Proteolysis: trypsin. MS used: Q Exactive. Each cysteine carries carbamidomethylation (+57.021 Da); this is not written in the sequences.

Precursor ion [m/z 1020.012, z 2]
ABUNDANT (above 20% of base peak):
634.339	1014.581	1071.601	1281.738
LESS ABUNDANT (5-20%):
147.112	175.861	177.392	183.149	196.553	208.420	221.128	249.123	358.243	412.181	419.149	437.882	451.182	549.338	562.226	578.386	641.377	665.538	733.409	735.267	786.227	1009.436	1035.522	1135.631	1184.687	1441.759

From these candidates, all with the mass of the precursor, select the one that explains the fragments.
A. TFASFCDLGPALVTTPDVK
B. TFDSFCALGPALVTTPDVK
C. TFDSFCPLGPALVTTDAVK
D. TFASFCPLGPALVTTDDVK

C, peptide TFDSFCPLGPALVTTDAVK.

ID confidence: high, 99%
Assigned peaks: {"1281.738": "y13", "1071.601": "y11", "634.339": "y6", "1014.581": "y10", "1441.759": "y14", "221.128": "a2", "451.182": "b4", "641.377": "y13^2+", "249.123": "b2", "549.338": "int PLGPAL", "1184.687": "y12", "147.112": "y1", "733.409": "y7"}